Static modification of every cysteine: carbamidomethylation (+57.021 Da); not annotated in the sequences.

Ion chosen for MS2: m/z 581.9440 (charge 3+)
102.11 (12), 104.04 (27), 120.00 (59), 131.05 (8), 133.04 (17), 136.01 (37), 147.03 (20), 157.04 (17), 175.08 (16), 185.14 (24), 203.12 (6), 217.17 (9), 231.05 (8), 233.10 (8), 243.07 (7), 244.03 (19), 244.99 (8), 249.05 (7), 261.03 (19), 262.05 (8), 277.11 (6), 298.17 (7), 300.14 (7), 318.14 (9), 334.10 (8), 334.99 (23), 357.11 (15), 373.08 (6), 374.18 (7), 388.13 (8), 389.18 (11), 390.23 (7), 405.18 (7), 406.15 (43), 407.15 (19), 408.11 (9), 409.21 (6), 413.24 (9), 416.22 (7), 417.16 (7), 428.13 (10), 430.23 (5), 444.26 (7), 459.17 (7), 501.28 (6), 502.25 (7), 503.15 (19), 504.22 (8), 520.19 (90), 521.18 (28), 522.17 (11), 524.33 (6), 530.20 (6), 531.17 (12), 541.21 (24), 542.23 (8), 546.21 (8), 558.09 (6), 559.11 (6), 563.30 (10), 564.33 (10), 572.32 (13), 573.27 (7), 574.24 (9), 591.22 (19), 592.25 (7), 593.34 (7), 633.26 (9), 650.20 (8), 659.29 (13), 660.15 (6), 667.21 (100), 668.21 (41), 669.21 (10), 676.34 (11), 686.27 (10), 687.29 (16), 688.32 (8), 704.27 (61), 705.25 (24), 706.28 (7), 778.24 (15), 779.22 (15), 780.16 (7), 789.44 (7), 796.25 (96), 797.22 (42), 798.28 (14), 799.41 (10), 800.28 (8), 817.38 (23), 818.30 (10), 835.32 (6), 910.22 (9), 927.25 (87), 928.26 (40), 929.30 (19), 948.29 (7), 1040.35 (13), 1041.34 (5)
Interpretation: (ac)-M(ox)NPESSIFIEDYLK - 90%
Modified residues: acetylation on the N-terminus and oxidation on M1 | Calculated monoisotopic mass: 1742.8073 Da | Mass error: +1.6 ppm | Explained intensity: 37% | Backbone bonds with an ion: 5 of 13 | Protein: Apolipoprotein L2 (APOL2, Q9BQE5) | Location: 1-14 | Protein's organism: Homo sapiens
Fragment matches: imm. F at 120.00 | imm. Y at 136.01 | y1 at 147.03 | y2-NH3 at 243.07 | y5²⁺ at 334.10 | a3 at 373.08 | y3-H2O at 405.18 | y3-NH3 at 406.15 | y5-NH3 at 650.20 | y5 at 667.21 | y5 iso1 at 668.21 | b6-H2O at 686.27 | b6 at 704.27 | b6 iso1 at 705.25 | y13²⁺ at 778.24 | b7 at 817.38 | b7 iso1 at 818.30 | y7 at 927.25 | y7 iso1 at 928.26 | y8 at 1040.35 | y8 iso1 at 1041.34

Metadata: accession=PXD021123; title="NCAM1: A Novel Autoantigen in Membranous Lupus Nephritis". Taxonomy: Homo sapiens. The sample: material: frozen kidney biopsy tissue; extract: IgG co-immunoprecipitation (protein G beads). Proteins were proteolysed with trypsin. MS used: Orbitrap Fusion Lumos. Low-resolution MS/MS; allow 0.5 m/z on fragment masses.